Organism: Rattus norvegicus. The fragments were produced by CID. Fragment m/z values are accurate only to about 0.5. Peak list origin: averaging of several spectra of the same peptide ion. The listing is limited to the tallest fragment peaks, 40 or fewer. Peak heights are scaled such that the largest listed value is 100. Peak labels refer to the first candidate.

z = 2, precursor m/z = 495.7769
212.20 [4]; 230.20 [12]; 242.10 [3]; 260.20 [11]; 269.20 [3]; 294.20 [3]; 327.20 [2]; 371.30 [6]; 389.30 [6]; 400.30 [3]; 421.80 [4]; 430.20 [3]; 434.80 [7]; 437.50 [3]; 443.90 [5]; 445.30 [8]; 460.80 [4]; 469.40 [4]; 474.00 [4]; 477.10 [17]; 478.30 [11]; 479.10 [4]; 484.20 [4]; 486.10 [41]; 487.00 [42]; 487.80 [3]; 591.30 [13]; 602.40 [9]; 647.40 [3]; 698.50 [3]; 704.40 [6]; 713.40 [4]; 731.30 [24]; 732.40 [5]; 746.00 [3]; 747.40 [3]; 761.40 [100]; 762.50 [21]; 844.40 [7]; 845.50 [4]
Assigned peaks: 260.20 y2; 389.30 y3; 591.30 y5; 704.40 y6; 761.40 y7; 445.30 y8^2+; 230.20 b2; 400.30 b4; 602.40 b6; 731.30 b7; 844.40 b8; 242.10 y2-H2O; 371.30 y3-H2O; 212.20 b2-H2O; 269.20 b3-H2O; 469.40 b5-H2O; 713.40 b7-H2O; 487.00 precursor-H2O^2+; 732.40 b7 iso1; 762.50 y7 iso1; 845.50 b8 iso1
Best match: TKGLSDELK
Chance of being right: 0.99
Not ruled out: none in contention
Modifications: none
Molecular formula: C42H75N11O16
Calculated monoisotopic mass: 989.5393 Da
Bond coverage: 7 of 8
Source protein: Neutrophil gelatinase-associated lipocalin (Lcn2, P30152)
Location: 161-169